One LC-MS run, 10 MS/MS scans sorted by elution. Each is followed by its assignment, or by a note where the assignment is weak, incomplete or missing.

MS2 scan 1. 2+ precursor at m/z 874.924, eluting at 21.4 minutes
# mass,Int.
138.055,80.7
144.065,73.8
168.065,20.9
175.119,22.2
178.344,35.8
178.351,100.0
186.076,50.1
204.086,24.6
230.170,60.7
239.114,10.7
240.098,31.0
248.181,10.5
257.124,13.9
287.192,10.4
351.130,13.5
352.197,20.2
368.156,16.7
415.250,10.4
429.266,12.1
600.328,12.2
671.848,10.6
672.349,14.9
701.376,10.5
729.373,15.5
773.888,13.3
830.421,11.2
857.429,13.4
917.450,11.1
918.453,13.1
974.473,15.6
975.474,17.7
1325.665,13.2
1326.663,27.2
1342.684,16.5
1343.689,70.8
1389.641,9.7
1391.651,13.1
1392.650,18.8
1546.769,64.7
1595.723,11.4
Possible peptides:
1. (tmt)-GQGQETSGPPR plus O-linked sugar of composition HexNAc2 (+406.159 Da), site not determined - probable
Peak identities:
m/z 138.055: oxonium HexNAc fragment
m/z 144.065: oxonium HexNAc fragment
m/z 168.065: oxonium HexNAc-2H2O
m/z 175.119: y_1
m/z 186.076: oxonium HexNAc-H2O
m/z 204.086: oxonium HexNAc
m/z 230.170: intact tag
m/z 287.192: b_1
m/z 352.197: y_3-NH3
m/z 415.250: b_2
m/z 600.328: b_4
m/z 671.848: Y0++
m/z 672.349: Y0++ isotope
m/z 701.376: a_5
m/z 729.373: b_5
m/z 830.421: b_6
m/z 917.450: b_7
m/z 974.473: b_8
m/z 975.474: b_8 isotope
m/z 1342.684: Y0

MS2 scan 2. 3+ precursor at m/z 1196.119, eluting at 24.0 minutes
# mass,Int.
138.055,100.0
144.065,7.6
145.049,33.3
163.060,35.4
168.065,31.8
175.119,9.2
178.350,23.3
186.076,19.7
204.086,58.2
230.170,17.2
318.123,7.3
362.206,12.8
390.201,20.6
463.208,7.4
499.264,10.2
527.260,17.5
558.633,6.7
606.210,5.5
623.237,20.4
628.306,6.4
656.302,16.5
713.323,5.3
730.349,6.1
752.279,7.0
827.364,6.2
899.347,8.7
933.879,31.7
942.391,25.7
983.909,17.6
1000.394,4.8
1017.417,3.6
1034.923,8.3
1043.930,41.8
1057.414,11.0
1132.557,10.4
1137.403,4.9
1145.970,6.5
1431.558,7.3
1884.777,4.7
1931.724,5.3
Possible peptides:
1. (tmt)-C(cam)HEGN(HexNAc2Hex8)GTFEC(cam)GAC(cam)R - probable
Elemental formula: C135[13C]4H221N26[15N]O76S3
Peak identities:
m/z 138.055: oxonium HexNAc fragment
m/z 144.065: oxonium HexNAc fragment
m/z 168.065: oxonium HexNAc-2H2O
m/z 175.119: y_1
m/z 186.076: oxonium HexNAc-H2O
m/z 204.086: oxonium HexNAc
m/z 230.170: intact tag
m/z 318.123: y_2-NH3
m/z 362.206: a_1
m/z 390.201: b_1
m/z 463.208: y_4
m/z 499.264: a_2
m/z 527.260: b_2
m/z 606.210: y_5-NH3
m/z 623.237: y_5
m/z 628.306: a_3
m/z 656.302: b_3
m/z 713.323: b_4
m/z 752.279: y_6
m/z 827.364: b_5
m/z 899.347: y_7
m/z 942.391: Y0++
m/z 1000.394: y_8
m/z 1043.930: Y1++
m/z 1057.414: y_9

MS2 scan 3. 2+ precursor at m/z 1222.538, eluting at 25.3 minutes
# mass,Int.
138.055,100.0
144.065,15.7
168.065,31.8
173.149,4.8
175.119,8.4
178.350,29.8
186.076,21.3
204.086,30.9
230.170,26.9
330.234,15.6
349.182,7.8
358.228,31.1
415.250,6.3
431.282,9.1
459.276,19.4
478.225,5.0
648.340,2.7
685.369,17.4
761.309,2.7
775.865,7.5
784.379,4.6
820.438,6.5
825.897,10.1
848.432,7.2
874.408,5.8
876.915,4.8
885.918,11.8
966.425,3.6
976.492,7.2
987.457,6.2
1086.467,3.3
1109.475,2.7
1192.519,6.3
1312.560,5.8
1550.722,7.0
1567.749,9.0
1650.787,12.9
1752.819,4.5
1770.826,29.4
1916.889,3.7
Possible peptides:
1. (tmt)-QTPEYQN(HexNAc2Hex2Fuc1)ESSR - probable
Elemental formula: C96[13C]4H159N20[15N]O49
Peak identities:
m/z 138.055: oxonium HexNAc fragment
m/z 144.065: oxonium HexNAc fragment
m/z 168.065: oxonium HexNAc-2H2O
m/z 175.119: y_1
m/z 186.076: oxonium HexNAc-H2O
m/z 204.086: oxonium HexNAc
m/z 230.170: intact tag
m/z 330.234: a_1
m/z 349.182: y_3
m/z 358.228: b_1
m/z 431.282: a_2
m/z 459.276: b_2
m/z 478.225: y_4
m/z 685.369: b_4
m/z 761.309: internal PEYQNE
m/z 784.379: Y0++
m/z 820.438: a_5
m/z 848.432: b_5
m/z 885.918: Y1++
m/z 976.492: b_6
m/z 987.457: Y2++
m/z 1109.475: y_9
m/z 1192.519: y_10-H2O
m/z 1567.749: Y0
m/z 1770.826: Y1
m/z 1916.889: Y1+Fuc

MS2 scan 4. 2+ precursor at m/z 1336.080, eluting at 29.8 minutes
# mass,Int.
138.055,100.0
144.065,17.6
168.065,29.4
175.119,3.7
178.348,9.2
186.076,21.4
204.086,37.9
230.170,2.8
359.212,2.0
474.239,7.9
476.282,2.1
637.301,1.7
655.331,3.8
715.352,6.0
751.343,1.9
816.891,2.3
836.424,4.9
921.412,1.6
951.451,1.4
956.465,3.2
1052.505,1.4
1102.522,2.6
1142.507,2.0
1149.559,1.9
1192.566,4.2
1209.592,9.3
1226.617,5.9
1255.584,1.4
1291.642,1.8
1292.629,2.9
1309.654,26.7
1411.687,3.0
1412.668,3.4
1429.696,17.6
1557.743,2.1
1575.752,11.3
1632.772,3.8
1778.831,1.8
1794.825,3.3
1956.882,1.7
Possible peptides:
1. (tmt)-EDYN(HexNAc4Hex3Fuc1)STLR - probable
Elemental formula: C105[13C]4H176N17[15N]O58
Peak identities:
m/z 138.055: oxonium HexNAc fragment
m/z 144.065: oxonium HexNAc fragment
m/z 168.065: oxonium HexNAc-2H2O
m/z 175.119: y_1
m/z 186.076: oxonium HexNAc-H2O
m/z 204.086: oxonium HexNAc
m/z 230.170: intact tag
m/z 359.212: b_1
m/z 474.239: b_2
m/z 476.282: y_4
m/z 637.301: b_3
m/z 715.352: Y1++
m/z 751.343: b_4
m/z 816.891: Y2++
m/z 921.412: b_6-H2O
m/z 1052.505: b_7
m/z 1226.617: Y0
m/z 1429.696: Y1
m/z 1575.752: Y1+Fuc
m/z 1632.772: Y2
m/z 1778.831: Y2+Fuc
m/z 1794.825: Y3
m/z 1956.882: Y4

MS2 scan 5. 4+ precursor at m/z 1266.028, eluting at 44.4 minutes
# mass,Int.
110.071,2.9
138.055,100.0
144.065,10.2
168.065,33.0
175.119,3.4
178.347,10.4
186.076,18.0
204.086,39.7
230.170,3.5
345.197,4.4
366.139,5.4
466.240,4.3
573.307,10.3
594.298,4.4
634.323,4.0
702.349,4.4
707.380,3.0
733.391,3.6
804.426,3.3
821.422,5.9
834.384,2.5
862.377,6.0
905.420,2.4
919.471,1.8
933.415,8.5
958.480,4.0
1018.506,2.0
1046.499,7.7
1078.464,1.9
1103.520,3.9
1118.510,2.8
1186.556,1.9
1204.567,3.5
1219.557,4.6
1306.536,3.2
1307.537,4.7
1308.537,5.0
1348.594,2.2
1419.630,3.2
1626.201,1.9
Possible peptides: no confident match

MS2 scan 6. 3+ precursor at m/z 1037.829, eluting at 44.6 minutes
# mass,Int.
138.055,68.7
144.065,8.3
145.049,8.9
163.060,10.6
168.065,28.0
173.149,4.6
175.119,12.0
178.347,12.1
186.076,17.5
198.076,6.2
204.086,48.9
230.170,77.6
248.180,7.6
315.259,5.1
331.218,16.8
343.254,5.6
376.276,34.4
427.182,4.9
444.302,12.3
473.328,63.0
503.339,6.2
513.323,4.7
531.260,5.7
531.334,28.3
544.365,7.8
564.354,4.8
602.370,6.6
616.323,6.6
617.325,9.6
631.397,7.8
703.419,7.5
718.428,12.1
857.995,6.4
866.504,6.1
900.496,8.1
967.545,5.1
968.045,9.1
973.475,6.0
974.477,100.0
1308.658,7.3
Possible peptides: no reliable match

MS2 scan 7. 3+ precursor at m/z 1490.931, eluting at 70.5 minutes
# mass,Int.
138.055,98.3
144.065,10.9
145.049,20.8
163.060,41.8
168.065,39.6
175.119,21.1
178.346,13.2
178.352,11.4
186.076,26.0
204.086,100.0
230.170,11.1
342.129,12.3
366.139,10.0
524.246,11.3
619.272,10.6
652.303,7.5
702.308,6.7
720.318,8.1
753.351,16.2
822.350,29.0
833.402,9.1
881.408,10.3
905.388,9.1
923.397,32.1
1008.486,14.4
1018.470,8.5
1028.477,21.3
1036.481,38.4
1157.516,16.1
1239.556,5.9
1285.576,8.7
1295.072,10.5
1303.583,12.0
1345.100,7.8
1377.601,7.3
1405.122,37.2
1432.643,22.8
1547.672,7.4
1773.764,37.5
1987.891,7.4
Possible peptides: unassigned

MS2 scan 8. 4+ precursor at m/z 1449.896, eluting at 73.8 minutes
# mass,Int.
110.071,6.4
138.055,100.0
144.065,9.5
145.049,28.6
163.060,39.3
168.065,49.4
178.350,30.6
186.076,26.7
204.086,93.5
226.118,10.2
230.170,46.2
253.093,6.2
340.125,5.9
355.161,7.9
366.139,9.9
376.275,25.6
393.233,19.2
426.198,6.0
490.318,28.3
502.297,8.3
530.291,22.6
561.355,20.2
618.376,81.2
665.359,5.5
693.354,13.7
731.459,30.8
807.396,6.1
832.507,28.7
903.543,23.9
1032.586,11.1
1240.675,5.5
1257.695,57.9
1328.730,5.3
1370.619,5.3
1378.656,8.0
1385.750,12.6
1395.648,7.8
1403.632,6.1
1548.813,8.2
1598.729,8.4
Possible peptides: no confident match

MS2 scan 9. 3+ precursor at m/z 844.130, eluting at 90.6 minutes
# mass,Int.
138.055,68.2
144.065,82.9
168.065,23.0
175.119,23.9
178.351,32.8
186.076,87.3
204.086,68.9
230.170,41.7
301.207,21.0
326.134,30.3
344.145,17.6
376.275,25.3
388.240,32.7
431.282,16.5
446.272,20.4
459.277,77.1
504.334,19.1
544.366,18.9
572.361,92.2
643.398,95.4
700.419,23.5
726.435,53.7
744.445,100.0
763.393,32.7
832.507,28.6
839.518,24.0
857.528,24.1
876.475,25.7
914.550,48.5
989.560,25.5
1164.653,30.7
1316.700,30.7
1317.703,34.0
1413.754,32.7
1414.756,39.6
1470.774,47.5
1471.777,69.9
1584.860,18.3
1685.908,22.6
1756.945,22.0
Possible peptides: no confident match

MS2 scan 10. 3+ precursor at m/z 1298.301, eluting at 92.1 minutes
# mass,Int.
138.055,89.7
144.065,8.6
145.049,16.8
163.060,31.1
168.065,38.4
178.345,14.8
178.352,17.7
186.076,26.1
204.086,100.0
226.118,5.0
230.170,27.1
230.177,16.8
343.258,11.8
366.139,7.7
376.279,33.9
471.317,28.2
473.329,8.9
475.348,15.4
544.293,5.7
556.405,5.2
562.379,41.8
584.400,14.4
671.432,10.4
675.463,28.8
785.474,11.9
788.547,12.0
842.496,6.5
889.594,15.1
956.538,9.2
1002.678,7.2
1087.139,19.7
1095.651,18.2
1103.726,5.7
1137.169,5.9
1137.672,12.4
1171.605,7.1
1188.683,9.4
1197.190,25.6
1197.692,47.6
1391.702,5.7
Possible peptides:
1. (tmt)-LQLSNGN(HexNAc2Hex8)MTLTLLSVK(tmt) - probable
Elemental formula: C155[13C]8H280N24[15N]2O78S
Peak identities:
m/z 138.055: oxonium HexNAc fragment
m/z 144.065: oxonium HexNAc fragment
m/z 168.065: oxonium HexNAc-2H2O
m/z 186.076: oxonium HexNAc-H2O
m/z 204.086: oxonium HexNAc
m/z 230.170: intact tag
m/z 343.258: b_1
m/z 366.139: oxonium HexHexNAc
m/z 376.279: y_1
m/z 471.317: b_2
m/z 475.348: y_2
m/z 556.405: a_3
m/z 562.379: y_3
m/z 584.400: b_3
m/z 671.432: b_4
m/z 675.463: y_4
m/z 785.474: b_5
m/z 788.547: y_5
m/z 842.496: b_6
m/z 889.594: y_6
m/z 956.538: b_7
m/z 1002.678: y_7
m/z 1095.651: Y0++
m/z 1103.726: y_8
m/z 1171.605: b_9-NH3
m/z 1197.190: Y1++
m/z 1197.692: Y1++ isotope

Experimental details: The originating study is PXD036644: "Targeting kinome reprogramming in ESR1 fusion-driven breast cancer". Species in the dataset: Homo sapiens and Mus musculus. The study profiles proteome, phosphoproteome and enriched kinome of estrogen receptor-positive breast cancer patient-derived xenograft tumors, including ESR1 fusion-driven models, to find kinase reprogramming that could be targeted. Tumors were compared in multiplexed TMT experiments with deep fractionation and by targeted kinobead assays. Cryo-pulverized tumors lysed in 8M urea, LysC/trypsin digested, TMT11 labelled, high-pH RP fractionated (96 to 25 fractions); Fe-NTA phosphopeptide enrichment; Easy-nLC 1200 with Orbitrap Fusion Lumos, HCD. The sample: material: patient-derived xenograft tumor; clinical group: ER-positive breast cancer; fraction: 05. The peptides result from digestion with trypsin. Fragmentation used: HCD.